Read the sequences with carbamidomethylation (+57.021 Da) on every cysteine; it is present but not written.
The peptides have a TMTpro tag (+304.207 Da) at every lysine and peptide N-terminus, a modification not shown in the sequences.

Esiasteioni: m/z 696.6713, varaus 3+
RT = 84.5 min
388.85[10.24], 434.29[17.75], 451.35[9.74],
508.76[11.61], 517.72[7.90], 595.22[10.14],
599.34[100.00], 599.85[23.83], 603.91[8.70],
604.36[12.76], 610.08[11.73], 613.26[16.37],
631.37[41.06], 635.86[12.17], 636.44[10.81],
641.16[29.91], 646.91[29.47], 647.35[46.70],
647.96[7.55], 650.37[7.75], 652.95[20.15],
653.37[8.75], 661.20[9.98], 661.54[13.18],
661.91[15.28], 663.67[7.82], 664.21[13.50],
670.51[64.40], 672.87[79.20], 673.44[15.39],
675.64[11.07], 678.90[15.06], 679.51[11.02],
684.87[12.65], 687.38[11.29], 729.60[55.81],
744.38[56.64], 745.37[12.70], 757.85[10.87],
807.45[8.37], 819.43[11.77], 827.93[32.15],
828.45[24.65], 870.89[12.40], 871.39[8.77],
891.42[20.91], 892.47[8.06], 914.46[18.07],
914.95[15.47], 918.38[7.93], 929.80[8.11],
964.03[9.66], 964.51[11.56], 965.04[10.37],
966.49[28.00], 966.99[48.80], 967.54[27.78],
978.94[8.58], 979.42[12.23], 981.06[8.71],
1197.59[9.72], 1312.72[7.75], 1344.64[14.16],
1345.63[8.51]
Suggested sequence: WAEQTNYFPGQNSEL
Estimated probability: 0.90
Next best: nothing close
PTMs: only the fixed ones | Monoisotopic mass: 2086.9921 Da | Error: -0.0 ppm | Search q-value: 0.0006 | Residues the ladder does not order: W1-Q4, T5-N6, G10-N12
Peak annotations:
  599.34 b7(2+)
  672.87 b8(2+)
  744.38 y7
  647.35 y6
  891.42 y8
  914.46 b13(2+)
  1344.64 b8
  745.37 y7+i
  870.89 b12(2+)
  979.42 b14(2+)
  819.43 b4
  1197.59 b7
  1345.63 b8+i
  892.47 y8+i
  517.72 b6(2+)
  663.67 b8-18(2+)

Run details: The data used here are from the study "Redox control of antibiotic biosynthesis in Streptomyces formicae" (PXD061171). Species sampled: Streptomyces formicae. The sample: material: whole-cell biomass; medium: SFM agar; time: 5 days growth. Protease used: trypsin. Spectra from Orbitrap Eclipse, fragmentation method CID. Expect fragment mass errors of up to 0.5 m/z.